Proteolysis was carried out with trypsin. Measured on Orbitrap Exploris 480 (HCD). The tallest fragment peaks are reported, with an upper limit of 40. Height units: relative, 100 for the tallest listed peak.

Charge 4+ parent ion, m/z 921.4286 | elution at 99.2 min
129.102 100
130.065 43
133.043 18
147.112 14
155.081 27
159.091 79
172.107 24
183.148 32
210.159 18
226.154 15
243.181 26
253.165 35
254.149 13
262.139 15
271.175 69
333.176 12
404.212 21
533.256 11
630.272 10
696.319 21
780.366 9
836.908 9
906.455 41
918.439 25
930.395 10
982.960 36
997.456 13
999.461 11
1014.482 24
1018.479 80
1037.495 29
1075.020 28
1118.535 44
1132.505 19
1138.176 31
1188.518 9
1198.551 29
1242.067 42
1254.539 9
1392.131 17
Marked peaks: 129.102 is y1-H2O+; 133.043 is imm. C(cam); 147.112 is y1+; 159.091 is imm. W; 172.107 is b1+; 243.181 is a2+; 253.165 is b2-H2O+; 254.149 is b2-NH3+; 262.139 is y2+; 271.175 is b2+; 333.176 is y3+; 404.212 is y4+; 533.256 is y5+; 630.272 is internal-PTSNTE; 696.319 is y6+; 780.366 is y13++; 836.908 is y14++; 906.455 is y8+; 918.439 is y15++; 982.960 is y16++; 997.456 is b10-NH3+; 1014.482 is b10+; 1018.479 is y17++; 1037.495 is y9+; 1075.020 is y18++; 1118.535 is y19++; 1138.176 is y30+++; 1198.551 is y20++; 1242.067 is y21++; 1392.131 is y24++
Hits: {"(carb)-KVPTSNTEGGWSC(cam)SLAEYIRHNDMPIYEAADK": "90%"}
PTMs: carbamylation on the N-terminus and carbamidomethylation on C13; Chemical formula: C158H240N44O54S2; Calculated monoisotopic mass: 3681.6828 Da; Intensity explained: 83%; Bond coverage: 21 of 31; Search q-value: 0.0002; Stretches of unproven order: P3-E8, R20-D23, P25-I26